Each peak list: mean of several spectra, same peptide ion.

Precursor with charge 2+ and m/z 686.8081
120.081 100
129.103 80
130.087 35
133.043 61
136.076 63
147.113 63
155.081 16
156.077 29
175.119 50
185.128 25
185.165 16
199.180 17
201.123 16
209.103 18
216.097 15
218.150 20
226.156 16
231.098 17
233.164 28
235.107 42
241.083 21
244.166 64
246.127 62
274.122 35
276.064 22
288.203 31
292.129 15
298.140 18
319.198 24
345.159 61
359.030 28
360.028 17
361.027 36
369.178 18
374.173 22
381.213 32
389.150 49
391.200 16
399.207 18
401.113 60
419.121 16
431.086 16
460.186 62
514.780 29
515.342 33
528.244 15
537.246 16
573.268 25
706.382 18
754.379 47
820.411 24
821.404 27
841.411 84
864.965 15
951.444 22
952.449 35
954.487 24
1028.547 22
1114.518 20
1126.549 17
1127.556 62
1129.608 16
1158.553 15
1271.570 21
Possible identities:
* EEC[Carbamidomethyl]ISPFEYAK - confident, 99%
Modifications: carbamidomethylation on C3; Molecular formula: C61H89N13O21S; Monoisotopic mass: 1371.6017 Da; Explained intensity: 39%; Bond coverage: 7 of 10
What each peak is:
ion	m/z
imm(F)	120.081
y1-H2O+	129.103
y1-NH3+	130.087
imm(C(cam))	133.043
imm(Y)	136.076
y1+	147.113
y2-NH3+	201.123
y2+	218.150
a2+	231.098
b2-H2O+	241.083
y6-NH3++	369.178
internal PFE	374.173
y3+	381.213
b3-H2O+	401.113
b3+	419.121
y6+	754.379
y7+	841.411
y8+	954.487
y9+	1114.518

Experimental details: Taxon: Escherichia coli. Fragmentation | HCD.